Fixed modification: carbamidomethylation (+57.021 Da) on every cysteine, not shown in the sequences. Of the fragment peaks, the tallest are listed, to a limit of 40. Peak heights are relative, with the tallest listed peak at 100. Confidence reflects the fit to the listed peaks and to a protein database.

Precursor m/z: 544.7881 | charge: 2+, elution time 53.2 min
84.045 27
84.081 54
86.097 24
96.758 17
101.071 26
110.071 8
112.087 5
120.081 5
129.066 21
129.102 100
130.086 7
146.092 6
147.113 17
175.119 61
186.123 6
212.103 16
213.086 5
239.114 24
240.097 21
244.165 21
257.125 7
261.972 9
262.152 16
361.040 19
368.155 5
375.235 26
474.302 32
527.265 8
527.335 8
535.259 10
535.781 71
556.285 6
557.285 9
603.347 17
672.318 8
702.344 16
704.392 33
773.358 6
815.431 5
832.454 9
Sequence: QQQTEVLSR
Match probability: 99%
Mods: none
Formula: C44H77N15O17
Calculated mass: 1087.5622 Da
Precursor mass error: -0.5 ppm
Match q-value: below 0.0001
From protein: Calponin-homology (CH) domain-containing protein (TRIADDRAFT_58131, B3S0Y6)
Protein positions: 201-209
Measured neutral mass: 1087.562 Da
Labelled peaks: 535.781 is precursor-H2O++; 175.119 is y1; 704.392 is y6; 474.302 is y4; 84.045 is imm(E-H2O); 101.071 is a1; 375.235 is y3; 239.114 is b2-H2O; 86.097 is imm(L/I); 240.097 is b2-NH3; 603.347 is y5; 262.152 is y2; 832.454 is y7; 257.125 is b2; 815.431 is y7-NH3; 112.087 is imm(R-NH3); 368.155 is b3-NH3

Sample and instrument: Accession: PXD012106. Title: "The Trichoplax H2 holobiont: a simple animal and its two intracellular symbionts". The sample was taken from Trichoplax sp. H2. Sample details: material: whole animals. enzyme=trypsin. Fragmentation: HCD; instrument: Q Exactive.